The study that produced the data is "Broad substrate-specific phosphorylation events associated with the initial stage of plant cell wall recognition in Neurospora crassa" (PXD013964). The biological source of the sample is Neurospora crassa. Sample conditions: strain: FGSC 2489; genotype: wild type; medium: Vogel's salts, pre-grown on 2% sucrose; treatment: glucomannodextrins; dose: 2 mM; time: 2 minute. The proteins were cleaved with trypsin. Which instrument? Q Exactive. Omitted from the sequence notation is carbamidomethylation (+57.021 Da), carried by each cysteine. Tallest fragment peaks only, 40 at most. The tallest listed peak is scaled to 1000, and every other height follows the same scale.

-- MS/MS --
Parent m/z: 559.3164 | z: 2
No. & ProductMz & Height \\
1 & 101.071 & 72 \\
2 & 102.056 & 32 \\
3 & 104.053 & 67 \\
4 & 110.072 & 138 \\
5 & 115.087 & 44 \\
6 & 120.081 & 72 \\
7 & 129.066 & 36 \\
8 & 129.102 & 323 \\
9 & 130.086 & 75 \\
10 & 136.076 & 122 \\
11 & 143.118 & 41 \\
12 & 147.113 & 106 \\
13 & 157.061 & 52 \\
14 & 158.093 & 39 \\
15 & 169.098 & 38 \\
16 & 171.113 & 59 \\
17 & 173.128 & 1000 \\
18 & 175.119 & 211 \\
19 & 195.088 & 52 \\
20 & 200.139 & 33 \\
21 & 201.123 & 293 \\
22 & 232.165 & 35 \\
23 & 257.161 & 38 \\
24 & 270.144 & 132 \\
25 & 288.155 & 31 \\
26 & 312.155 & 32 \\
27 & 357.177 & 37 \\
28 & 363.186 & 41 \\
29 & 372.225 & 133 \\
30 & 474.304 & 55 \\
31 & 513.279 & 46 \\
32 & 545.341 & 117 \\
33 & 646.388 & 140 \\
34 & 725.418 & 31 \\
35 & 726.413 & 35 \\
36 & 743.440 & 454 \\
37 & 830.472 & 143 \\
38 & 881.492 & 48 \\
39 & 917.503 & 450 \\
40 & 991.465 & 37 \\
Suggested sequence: SLSSPTATVVR
Conf.: high
PTMs: none
Elemental formula: C47H84N14O17
Protein: P-type Na(+) transporter (ena-1, Q1K506)
Organism: Neurospora crassa
Order not fixed by the main ion series: S1-L2, T8-V10
Annotation:
y1 175.12
y4 474.30
y5 545.34
y6 646.39
y7 743.44
y7^2+ 372.23
y8 830.47
y9 917.50
b2 201.12
b3 288.16
y1-NH3 158.09
y2-NH3 257.16
y7-NH3 726.41
b3-H2O 270.14
b4-H2O 357.18
a2 173.13